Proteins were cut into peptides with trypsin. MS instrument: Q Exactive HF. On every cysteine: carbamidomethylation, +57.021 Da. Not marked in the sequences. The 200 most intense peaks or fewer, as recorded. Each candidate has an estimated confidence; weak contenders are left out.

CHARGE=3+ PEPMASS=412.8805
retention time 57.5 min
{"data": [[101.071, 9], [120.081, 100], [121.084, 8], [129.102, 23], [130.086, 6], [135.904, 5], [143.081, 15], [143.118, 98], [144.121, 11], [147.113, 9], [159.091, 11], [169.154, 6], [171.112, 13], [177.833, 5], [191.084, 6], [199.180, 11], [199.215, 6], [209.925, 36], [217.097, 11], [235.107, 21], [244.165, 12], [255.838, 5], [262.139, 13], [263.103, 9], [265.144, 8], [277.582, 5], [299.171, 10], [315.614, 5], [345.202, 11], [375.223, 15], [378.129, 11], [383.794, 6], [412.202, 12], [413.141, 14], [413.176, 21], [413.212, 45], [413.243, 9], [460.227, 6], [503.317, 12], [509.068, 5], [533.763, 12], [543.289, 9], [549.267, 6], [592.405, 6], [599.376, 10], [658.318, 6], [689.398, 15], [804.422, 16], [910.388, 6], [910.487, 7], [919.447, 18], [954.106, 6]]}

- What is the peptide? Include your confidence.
  GLFDDWKLDK
Confidence in the match: almost certain
Could also be: none found

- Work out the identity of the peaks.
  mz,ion
120.081,imm(F)
121.084,imm(F) 13C
129.102,y1-H2O
130.086,y1-NH3
143.118,a2
144.121,a2 13C
147.113,y1
159.091,imm(W)
171.112,b2
235.107,int(FD-CO)
262.139,y2
263.103,int(FD)
345.202,y5^2+
375.223,y3
378.129,int(FDD)
460.227,y7^2+
503.317,y4
533.763,y8^2+
543.289,int(DWKL)
689.398,y5
804.422,y6
919.447,y7

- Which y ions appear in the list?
  y1, y2, y3, y4, y5, y6, y7 and y8.

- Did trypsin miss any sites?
  1 missed: after K7.

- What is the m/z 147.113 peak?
  The ion y1 accounts for m/z 147.113: the last residue (K), charge 1+.